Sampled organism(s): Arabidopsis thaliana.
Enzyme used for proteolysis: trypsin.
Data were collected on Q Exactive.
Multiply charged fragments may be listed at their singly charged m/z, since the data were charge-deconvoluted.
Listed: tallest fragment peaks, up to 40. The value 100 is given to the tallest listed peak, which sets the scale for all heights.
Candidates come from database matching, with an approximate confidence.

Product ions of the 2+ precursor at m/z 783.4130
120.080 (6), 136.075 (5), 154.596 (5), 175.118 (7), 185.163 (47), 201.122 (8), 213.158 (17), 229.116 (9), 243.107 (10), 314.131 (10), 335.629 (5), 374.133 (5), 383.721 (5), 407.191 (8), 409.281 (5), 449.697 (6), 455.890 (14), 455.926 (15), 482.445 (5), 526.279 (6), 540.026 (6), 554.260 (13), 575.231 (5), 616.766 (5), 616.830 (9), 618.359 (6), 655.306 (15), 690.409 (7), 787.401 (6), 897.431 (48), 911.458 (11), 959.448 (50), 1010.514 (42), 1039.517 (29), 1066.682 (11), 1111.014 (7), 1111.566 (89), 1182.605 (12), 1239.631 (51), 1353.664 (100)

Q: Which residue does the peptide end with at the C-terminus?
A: Lysine, i.e. K.

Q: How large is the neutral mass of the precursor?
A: 1564.811 Da = 2 × (m/z − 1.00728).

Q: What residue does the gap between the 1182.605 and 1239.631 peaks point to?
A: The residue matching the gap of 57.026 is glycine (G), residue mass 57.021.

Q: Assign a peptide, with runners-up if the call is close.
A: IVNGATLIETFMEK
How sure: very strong

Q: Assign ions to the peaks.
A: F immonium (120.080), a2 (185.163), b2 (213.158), internal NGA (243.107), y3 (407.191), y4 (554.260), y5 (655.306), y7 (897.431), y8 (1010.514), y9 (1111.566), y10 (1182.605), y11 (1239.631), y12 (1353.664)

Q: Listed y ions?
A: y3, y4, y5, y7, y8, y9, y10, y11 and y12.